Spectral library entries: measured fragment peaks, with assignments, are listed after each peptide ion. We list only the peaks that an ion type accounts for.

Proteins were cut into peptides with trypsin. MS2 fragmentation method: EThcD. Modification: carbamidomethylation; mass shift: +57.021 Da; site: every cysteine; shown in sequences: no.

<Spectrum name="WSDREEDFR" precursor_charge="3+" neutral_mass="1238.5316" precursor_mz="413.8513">
<Mz>159.092 274.119 306.168 322.187 406.171 408.175 408.510 527.232 550.237 562.273 679.281 691.315 820.357 835.381 851.404 935.383 1082.450</Mz>
<ab>12 15 27 24 11 97 100 37 31 17 18 37 76 19 15 15 48</ab>
<assignment>"imm W" "b2" "z2" "y2" "c3" "parent-NH3+++" "parent-NH3+++ iso1" "y8++" "z4" "c4" "z5" "c5" "c6" "z6" "y6" "c7" "c8"</assignment>
</Spectrum>
ID confidence: confident

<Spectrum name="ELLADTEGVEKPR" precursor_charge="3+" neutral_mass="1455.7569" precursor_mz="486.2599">
<Mz>338.207 384.248 405.551 409.244 444.283 458.248 480.257 513.291 515.762 551.281 607.824 660.359 789.403 945.489 1014.500 1015.504 1299.677</Mz>
<ab>23 22 20 16 20 16 100 18 55 58 51 17 18 20 16 19 17</ab>
<assignment>"b3-H2O" "z3" "y11+++" "b4-H2O" "c4" "y8++" "parent-H2O+++" "z4" "y9++" "y10++" "y11++" "c6" "c7" "c9" "z9" "z9+H" "c12"</assignment>
</Spectrum>
ID confidence: confident

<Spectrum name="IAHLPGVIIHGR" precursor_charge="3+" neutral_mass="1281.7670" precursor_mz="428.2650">
<Mz>339.214 353.181 366.890 466.262 541.820 549.350 579.348 606.372 678.416 705.438 735.439 818.528 931.609 945.579 1068.667 1125.687 1126.695</Mz>
<ab>38 52 38 36 47 37 45 100 43 44 48 40 90 56 54 51 67</ab>
<assignment>"c3" "z3" "y10+++" "z4" "z10++" "c5" "z5" "c6" "z6" "c7" "z7" "c8" "c9" "z9" "c10" "c11" "c11 iso1"</assignment>
</Spectrum>
ID confidence: confident

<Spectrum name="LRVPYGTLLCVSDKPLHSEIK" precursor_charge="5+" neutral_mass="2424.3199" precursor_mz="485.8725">
<Mz>215.138 287.219 450.769 459.281 460.252 468.275 482.269 482.470 482.670 482.870 483.070 509.272 515.824 546.967 547.300 569.303 569.805 575.311 580.650 618.839 626.847 629.372 645.372 685.378 688.890 703.424 714.046 714.379 728.390 746.403 746.904 755.395 766.085 766.421</Mz>
<ab>4 12 4 6 6 8 81 77 100 52 18 11 7 5 9 6 7 9 5 5 10 5 12 16 4 7 13 19 7 13 14 11 11 25</ab>
<assignment>"TL internal" "c2" "b8++" "c8++" "z4" "z8++" "parent-H2O^5" "parent-NH3^5" "parent-NH3^5 iso1" "parent-NH3^5 iso2" "parent-NH3^5 iso3" "y13+++" "c9++" "y14+++" "y14+++ iso1" "z10++" "z10++ iso1" "z15+++" "y15+++" "z11++" "y11++" "b5" "c11++" "c18+++" "c12++" "c6" "z19+++" "z19+++ iso1" "c19+++" "c13++" "c13++ iso1" "z13++" "c20+++" "c20+++ iso1"</assignment>
</Spectrum>
ID confidence: confident